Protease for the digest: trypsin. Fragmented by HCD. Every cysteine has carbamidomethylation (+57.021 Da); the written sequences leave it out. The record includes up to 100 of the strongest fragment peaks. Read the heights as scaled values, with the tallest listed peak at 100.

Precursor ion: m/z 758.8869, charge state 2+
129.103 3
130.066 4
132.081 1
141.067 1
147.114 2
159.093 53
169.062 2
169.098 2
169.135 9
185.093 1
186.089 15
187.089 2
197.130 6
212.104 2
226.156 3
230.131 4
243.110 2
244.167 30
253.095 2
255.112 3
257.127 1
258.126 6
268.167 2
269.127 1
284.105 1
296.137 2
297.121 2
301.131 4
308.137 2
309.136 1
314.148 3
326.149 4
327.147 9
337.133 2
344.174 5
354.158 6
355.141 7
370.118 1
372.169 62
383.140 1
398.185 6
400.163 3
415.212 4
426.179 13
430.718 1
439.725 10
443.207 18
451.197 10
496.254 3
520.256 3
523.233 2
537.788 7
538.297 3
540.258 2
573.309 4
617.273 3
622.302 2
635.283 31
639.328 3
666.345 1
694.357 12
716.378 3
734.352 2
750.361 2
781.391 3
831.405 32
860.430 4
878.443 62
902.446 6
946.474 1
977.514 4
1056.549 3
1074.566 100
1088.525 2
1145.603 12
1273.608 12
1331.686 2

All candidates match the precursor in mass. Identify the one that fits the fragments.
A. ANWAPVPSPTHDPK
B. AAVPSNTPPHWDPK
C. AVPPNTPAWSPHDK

Selected: A, ANWAPVPSPTHDPK.

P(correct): 0.99
Ion assignments:
y1-18 129.10
y1 147.11
immonium W 159.09
b2-17 169.06
internal AP 169.10
internal PV-28 169.14
internal PS 185.09
b2 186.09
internal PV 197.13
y2-18 226.16
internal WA-28 230.13
y2 244.17
internal HD 253.10
internal WA 258.13
internal APV 268.17
internal NW 301.13
a3 344.17
b3-18 354.16
b3-17 355.14
b3 372.17
a4 415.21
b4-17 426.18
y8-18^2 430.72
y8^2 439.73
b4 443.21
internal PTHD 451.20
y4 496.25
internal PSPTH 520.26
b5-17 523.23
y10^2 537.79
b5 540.26
y11^2 573.31
b6-17 622.30
internal PSPTHD 635.28
b6 639.33
y12^2 666.35
y6 694.36
y7 781.39
y8-18 860.43
y8 878.44
y9 977.51
y10-18 1056.55
y10 1074.57
y11 1145.60
b12 1273.61
y12 1331.69